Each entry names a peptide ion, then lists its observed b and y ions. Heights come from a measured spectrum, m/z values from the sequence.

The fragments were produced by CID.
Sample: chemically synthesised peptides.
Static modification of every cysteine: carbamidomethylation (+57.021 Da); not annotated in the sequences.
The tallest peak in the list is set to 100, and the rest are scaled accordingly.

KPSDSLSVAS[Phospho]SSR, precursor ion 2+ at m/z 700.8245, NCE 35
pk 226.155 24.0 "b(2)+"
pk 262.151 23.0 "y(2)+"
pk 313.187 10.0 "b(3)+"
pk 314.669 4.0 "b(6)++"
pk 343.647 6.0 "y(6)++"
pk 349.183 2.0 "y(3)+"
pk 358.185 10.0 "b(7)++"
pk 387.163 5.0 "y(7)++"
pk 407.719 4.0 "b(8)++"
pk 428.214 22.0 "b(4)+"
pk 443.237 2.0 "b(9)++"
pk 443.705 5.0 "y(8)++"
pk 487.221 13.0 "y(9)++"
pk 515.246 11.0 "b(5)+"
pk 516.181 8.0 "y(4)+"
pk 544.735 7.0 "y(10)++"
pk 570.253 15.0 "b(11)++"
pk 587.219 27.0 "y(5)+"
pk 588.251 15.0 "y(11)++"
pk 613.769 10.0 "b(12)++"
pk 628.330 20.0 "b(6)+"
pk 636.777 100.0 "y(12)++"
pk 686.287 14.0 "y(6)+"
pk 715.362 12.0 "b(7)+"
pk 773.319 10.0 "y(7)+"
pk 814.430 15.0 "b(8)+"
pk 885.468 12.0 "b(9)+"
pk 886.403 8.0 "y(8)+"
pk 973.435 16.0 "y(9)+"
pk 1088.462 7.0 "y(10)+"
pk 1139.498 7.0 "b(11)+"
pk 1175.494 38.0 "y(11)+"
pk 1226.530 7.0 "b(12)+"
pk 1272.547 4.0 "y(12)+"

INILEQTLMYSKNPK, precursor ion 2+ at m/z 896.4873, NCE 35
pk 341.218 23.1 "b(3)+"
pk 454.302 7.7 "b(4)+"
pk 541.289 7.7 "y(9)++"
pk 573.336 30.8 "y(5)+"
pk 605.318 15.4 "y(10)++"
pk 669.840 30.8 "y(11)++"
pk 711.404 23.1 "b(6)+"
pk 717.887 15.4 "b(12)++"
pk 726.382 15.4 "y(12)++"
pk 736.399 38.5 "y(6)+"
pk 774.908 30.8 "b(13)++"
pk 782.924 100.0 "y(13)++"
pk 812.451 23.1 "b(7)+"
pk 823.435 69.2 "b(14)++"
pk 839.945 15.4 "y(14)++"
pk 867.439 61.5 "y(7)+"
pk 925.535 7.7 "b(8)+"
pk 980.523 38.5 "y(8)+"
pk 1056.576 15.4 "b(9)+"
pk 1081.571 38.5 "y(9)+"
pk 1209.630 46.1 "y(10)+"
pk 1219.639 15.4 "b(10)+"
pk 1338.672 38.5 "y(11)+"
pk 1434.766 15.4 "b(12)+"
pk 1451.756 38.5 "y(12)+"
pk 1548.809 23.1 "b(13)+"

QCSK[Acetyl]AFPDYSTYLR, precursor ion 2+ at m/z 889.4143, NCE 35
pk 376.129 1.0 "b(3)+"
pk 451.266 1.0 "y(3)+"
pk 488.713 1.0 "b(8)++"
pk 546.234 1.0 "b(4)+"
pk 552.314 2.0 "y(4)+"
pk 617.271 4.0 "b(5)+"
pk 639.346 8.0 "y(5)+"
pk 701.854 1.0 "y(11)++"
pk 745.816 7.0 "b(12)++"
pk 764.340 10.0 "b(6)+"
pk 802.409 9.0 "y(6)+"
pk 825.385 1.0 "y(13)++"
pk 861.392 2.0 "b(7)+"
pk 917.436 2.0 "y(7)+"
pk 976.419 2.0 "b(8)+"
pk 1014.489 100.0 "y(8)+"
pk 1139.483 2.0 "b(9)+"
pk 1161.557 34.0 "y(9)+"
pk 1232.595 16.0 "y(10)+"
pk 1402.700 2.0 "y(11)+"
pk 1489.732 5.0 "y(12)+"
pk 1490.626 3.0 "b(12)+"
pk 1603.710 1.0 "b(13)+"

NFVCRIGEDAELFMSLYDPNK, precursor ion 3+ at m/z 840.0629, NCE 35
pk 261.156 4.0 "y(2)+"
pk 262.119 1.0 "b(2)+"
pk 358.208 39.0 "y(3)+"
pk 361.187 2.0 "b(3)+"
pk 473.235 52.0 "y(4)+"
pk 546.251 2.0 "b(9)++"
pk 557.766 1.0 "y(9)++"
pk 581.769 1.0 "b(10)++"
pk 614.308 4.0 "y(10)++"
pk 636.299 58.0 "y(5)+"
pk 646.290 18.0 "b(11)++"
pk 677.319 2.0 "b(5)+"
pk 678.829 2.0 "y(11)++"
pk 702.832 36.0 "b(12)++"
pk 714.347 1.0 "y(12)++"
pk 749.383 25.0 "y(6)+"
pk 771.861 2.0 "y(13)++"
pk 776.367 53.0 "b(13)++"
pk 790.403 6.0 "b(6)+"
pk 864.893 2.0 "y(15)++"
pk 885.403 33.0 "b(15)++"
pk 921.435 4.0 "y(16)++"
pk 941.945 33.0 "b(16)++"
pk 967.455 28.0 "y(8)+"
pk 976.467 8.0 "b(8)+"
pk 999.485 3.0 "y(17)++"
pk 1023.477 100.0 "b(17)++"
pk 1079.501 9.0 "y(18)++"
pk 1080.990 84.0 "b(18)++"
pk 1091.494 3.0 "b(9)+"
pk 1114.524 18.0 "y(9)+"
pk 1129.035 4.0 "y(19)++"
pk 1129.516 10.0 "b(19)++"
pk 1162.531 3.0 "b(10)+"
pk 1186.538 17.0 "b(20)++"
pk 1227.608 3.0 "y(10)+"
pk 1291.574 6.0 "b(11)+"
pk 1356.650 1.0 "y(11)+"
pk 1404.658 4.0 "b(12)+"
pk 1551.726 4.0 "b(13)+"

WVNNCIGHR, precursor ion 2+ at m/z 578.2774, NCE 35
pk 175.119 5.3 "y(1)+"
pk 241.645 2.6 "y(4)++"
pk 286.155 13.2 "b(2)+"
pk 312.178 10.5 "y(2)+"
pk 369.199 31.6 "y(3)+"
pk 400.198 7.9 "b(3)+"
pk 435.704 55.3 "y(7)++"
pk 482.283 18.4 "y(4)+"
pk 485.238 18.4 "y(8)++"
pk 491.222 5.3 "b(8)++"
pk 514.241 15.8 "b(4)+"
pk 642.314 10.5 "y(5)+"
pk 674.271 5.3 "b(5)+"
pk 756.357 21.1 "y(6)+"
pk 787.356 15.8 "b(6)+"
pk 870.400 100.0 "y(7)+"
pk 969.468 5.3 "y(8)+"
pk 981.436 13.2 "b(8)+"

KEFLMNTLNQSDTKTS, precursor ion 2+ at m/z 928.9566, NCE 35
pk 335.193 3.0 "y(3)+"
pk 405.213 3.0 "b(3)+"
pk 436.240 15.0 "y(4)+"
pk 440.704 2.0 "y(8)++"
pk 489.260 3.0 "b(8)++"
pk 497.246 3.0 "y(9)++"
pk 518.297 12.0 "b(4)+"
pk 546.281 5.0 "b(9)++"
pk 547.770 2.0 "y(10)++"
pk 551.267 3.0 "y(5)+"
pk 604.791 2.0 "y(11)++"
pk 610.311 4.0 "b(10)++"
pk 638.299 12.0 "y(6)+"
pk 649.338 20.0 "b(5)+"
pk 653.827 3.0 "b(11)++"
pk 711.340 2.0 "b(12)++"
pk 726.854 4.0 "y(13)++"
pk 761.864 9.0 "b(13)++"
pk 763.381 5.0 "b(6)+"
pk 766.358 5.0 "y(7)+"
pk 800.388 5.0 "y(14)++"
pk 825.911 13.0 "b(14)++"
pk 864.428 19.0 "b(7)+"
pk 876.435 100.0 "b(15)++"
pk 880.401 27.0 "y(8)+"
pk 977.512 23.0 "b(8)+"
pk 993.485 12.0 "y(9)+"
pk 1091.555 13.0 "b(9)+"
pk 1094.532 10.0 "y(10)+"
pk 1208.575 27.0 "y(11)+"
pk 1219.614 17.0 "b(10)+"
pk 1306.646 9.0 "b(11)+"
pk 1339.616 16.0 "y(12)+"
pk 1421.673 38.0 "b(12)+"
pk 1452.700 6.0 "y(13)+"
pk 1522.721 17.0 "b(13)+"
pk 1599.768 8.0 "y(14)+"
pk 1650.816 3.0 "b(14)+"
pk 1728.811 4.0 "y(15)+"

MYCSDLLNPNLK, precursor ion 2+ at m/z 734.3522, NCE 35
pk 260.197 3.0 "y(2)+"
pk 295.111 7.0 "b(2)+"
pk 374.240 3.0 "y(3)+"
pk 455.142 15.0 "b(3)+"
pk 471.293 100.0 "y(4)+"
pk 507.285 2.0 "y(9)++"
pk 542.174 4.0 "b(4)+"
pk 585.336 75.0 "y(5)+"
pk 587.300 43.0 "y(10)++"
pk 657.201 16.0 "b(5)+"
pk 668.832 15.0 "y(11)++"
pk 698.420 49.0 "y(6)+"
pk 770.285 16.0 "b(6)+"
pk 811.504 27.0 "y(7)+"
pk 883.369 41.0 "b(7)+"
pk 926.531 17.0 "y(8)+"
pk 997.412 54.0 "b(8)+"
pk 1013.563 37.0 "y(9)+"
pk 1094.464 2.0 "b(9)+"
pk 1173.593 36.0 "y(10)+"
pk 1208.507 3.0 "b(10)+"
pk 1321.592 11.0 "b(11)+"
pk 1336.657 2.0 "y(11)+"